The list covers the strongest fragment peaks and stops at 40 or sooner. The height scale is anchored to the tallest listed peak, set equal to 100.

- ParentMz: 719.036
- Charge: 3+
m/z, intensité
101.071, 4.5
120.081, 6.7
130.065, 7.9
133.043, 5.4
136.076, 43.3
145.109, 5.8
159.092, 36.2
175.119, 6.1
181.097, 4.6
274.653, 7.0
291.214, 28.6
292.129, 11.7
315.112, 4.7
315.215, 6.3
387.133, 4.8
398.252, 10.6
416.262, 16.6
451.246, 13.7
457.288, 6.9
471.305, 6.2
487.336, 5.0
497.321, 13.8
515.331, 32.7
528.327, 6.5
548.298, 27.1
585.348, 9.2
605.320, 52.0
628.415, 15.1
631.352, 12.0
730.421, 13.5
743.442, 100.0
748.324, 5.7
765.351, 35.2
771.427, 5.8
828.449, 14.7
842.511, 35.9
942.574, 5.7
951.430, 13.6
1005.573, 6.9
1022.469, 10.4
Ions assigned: 291.21 -> y1 +K[+144.1021] | 451.25 -> y2 +C[+57.0215] | 548.30 -> y3 +P | 274.65 -> y3^2 | 605.32 -> y4 +G | 765.35 -> y5 +C[+57.0215] | 951.43 -> y6 +W | 1022.47 -> y7 +A | 315.22 -> b2 +[+144.1021]-GL | 416.26 -> b3 +T | 515.33 -> b4 +V | 628.42 -> b5 +I | 743.44 -> b6 +D | 842.51 -> b7 +V | 1005.57 -> b8 +Y | 748.32 -> y5-NH3 | 398.25 -> b3-H2O | 497.32 -> b4-H2O | 487.34 -> a4 | 292.13 -> internal YQ | 315.11 -> internal C[+57.0215]GP | 101.07 -> Imm-Q | 133.04 -> Imm-C(cam) | 136.08 -> Imm-Y | 159.09 -> Imm-W | 145.11 -> whole tag
Call: [+144.1021]-GLTVIDVYQAWC[+57.0215]GPC[+57.0215]K[+144.1021]
Est. probability: 99%
Formula: C91[13C]6H151N23[15N]2O26S2
Explained intensity: 83%
Bonds covered: 14 of 15
Source protein: Thioredoxin domain-containing protein 3 (Nme8, Q715T0)
Location: 28-43

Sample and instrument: The sample originates from Mus musculus. Experimental condition: material: sperm; itraq mix: Cmtm4 knockout and wild type. Proteolytic enzyme: trypsin. The measurements were made on Q Exactive.